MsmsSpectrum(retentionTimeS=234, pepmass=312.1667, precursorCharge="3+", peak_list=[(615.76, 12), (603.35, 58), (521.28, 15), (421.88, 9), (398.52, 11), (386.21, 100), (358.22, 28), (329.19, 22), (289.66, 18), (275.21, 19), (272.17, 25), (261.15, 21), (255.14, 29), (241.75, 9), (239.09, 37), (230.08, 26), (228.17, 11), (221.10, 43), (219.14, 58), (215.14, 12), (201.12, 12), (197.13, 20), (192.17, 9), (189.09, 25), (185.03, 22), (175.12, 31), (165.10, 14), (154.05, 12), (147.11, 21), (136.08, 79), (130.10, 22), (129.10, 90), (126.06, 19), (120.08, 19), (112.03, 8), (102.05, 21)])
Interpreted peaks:
175.12  y1 +R
272.17  y2 +P
386.21  b3 +TQR
255.14  y2-NH3
358.22  a3
136.08  Y immonium
Putative peptide: TQRYNPR, probability 80%
Precursor neutral mass: 933.478 Da

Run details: Enzyme: trypsin.